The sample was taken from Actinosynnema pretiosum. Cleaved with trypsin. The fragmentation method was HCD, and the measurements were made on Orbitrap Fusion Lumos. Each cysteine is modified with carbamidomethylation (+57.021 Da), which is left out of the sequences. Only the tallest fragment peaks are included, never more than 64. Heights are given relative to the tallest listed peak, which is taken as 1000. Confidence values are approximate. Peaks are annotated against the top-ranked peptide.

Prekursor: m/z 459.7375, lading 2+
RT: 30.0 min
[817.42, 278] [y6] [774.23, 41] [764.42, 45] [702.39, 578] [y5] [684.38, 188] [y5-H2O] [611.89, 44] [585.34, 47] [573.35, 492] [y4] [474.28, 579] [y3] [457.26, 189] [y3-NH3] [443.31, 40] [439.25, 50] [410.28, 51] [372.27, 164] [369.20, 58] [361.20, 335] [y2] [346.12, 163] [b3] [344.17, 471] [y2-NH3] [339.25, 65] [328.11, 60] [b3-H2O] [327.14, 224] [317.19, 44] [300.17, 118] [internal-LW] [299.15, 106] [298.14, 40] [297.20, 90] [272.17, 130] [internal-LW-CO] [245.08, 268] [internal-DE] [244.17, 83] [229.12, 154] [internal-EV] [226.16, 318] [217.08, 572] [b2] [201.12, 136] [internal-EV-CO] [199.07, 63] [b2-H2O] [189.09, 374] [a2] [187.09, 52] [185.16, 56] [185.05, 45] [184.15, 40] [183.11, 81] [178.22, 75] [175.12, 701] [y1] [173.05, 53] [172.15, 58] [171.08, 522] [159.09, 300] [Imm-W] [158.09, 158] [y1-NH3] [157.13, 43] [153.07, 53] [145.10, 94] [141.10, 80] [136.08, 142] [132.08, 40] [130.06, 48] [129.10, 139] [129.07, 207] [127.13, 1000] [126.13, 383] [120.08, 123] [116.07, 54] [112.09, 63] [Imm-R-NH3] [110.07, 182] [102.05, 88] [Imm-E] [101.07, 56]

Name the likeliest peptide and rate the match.
TDEVLWR
Conf.: 0.99
Lower-ranked matches: none found

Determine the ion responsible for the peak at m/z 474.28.
mz=474.28; ion=y3; description=the last 3 residues (LWR), charge 1+

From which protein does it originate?
DUF349 domain-containing protein (KCV87_13245, A0AA45R6J5), residues 210 to 216.

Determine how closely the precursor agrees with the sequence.
Error in ppm: -0.3 (calculated m/z 459.7376).